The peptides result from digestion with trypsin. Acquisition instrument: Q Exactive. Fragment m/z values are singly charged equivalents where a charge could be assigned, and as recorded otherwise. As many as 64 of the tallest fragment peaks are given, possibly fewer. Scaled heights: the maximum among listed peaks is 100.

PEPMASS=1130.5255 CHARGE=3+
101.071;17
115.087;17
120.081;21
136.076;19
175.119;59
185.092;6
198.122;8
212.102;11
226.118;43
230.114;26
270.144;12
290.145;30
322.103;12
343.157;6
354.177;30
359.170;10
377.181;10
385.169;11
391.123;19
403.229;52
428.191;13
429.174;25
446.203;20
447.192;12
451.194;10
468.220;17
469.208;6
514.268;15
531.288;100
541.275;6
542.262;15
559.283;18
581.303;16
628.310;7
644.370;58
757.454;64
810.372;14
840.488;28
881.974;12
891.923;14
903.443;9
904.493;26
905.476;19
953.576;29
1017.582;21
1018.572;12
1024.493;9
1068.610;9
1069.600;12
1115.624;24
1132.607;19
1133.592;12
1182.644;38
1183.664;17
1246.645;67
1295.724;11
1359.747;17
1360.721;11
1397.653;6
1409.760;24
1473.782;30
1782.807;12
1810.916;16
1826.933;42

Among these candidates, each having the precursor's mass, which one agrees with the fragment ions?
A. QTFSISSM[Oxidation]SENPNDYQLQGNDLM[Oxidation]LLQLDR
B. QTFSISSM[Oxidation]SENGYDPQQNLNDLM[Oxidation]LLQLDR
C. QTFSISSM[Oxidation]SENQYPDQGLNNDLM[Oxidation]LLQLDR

Choose B, QTFSISSM[Oxidation]SENGYDPQQNLNDLM[Oxidation]LLQLDR. Ion types: b and y; matched: 12 for A, 15 for B and 13 for C.

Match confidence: firm
Peak annotations:
ion	m/z
a1	101.071
immonium F	120.081
immonium Y	136.076
y1	175.119
int(PQ-CO)	198.122
b2-H2O	212.102
int(PQ)	226.118
b2	230.114
y2	290.145
int(PQQ)	354.177
b3-H2O	359.170
b3	377.181
y3	403.229
b4-H2O	446.203
b4-NH3	447.192
int(PQQN)	468.220
y4-NH3	514.268
y4	531.288
b5-H2O	559.283
int(PQQNL)	581.303
y5	644.370
y6	757.454
y7-CH4SO	840.488
y7	904.493
y8-CH4SO	953.576
y8	1017.582
y9-CH4SO	1068.610
y9	1132.607
y10-CH4SO	1182.644
y10	1246.645
y11-CH4SO	1295.724
y11	1359.747
y12	1473.782
y15	1826.933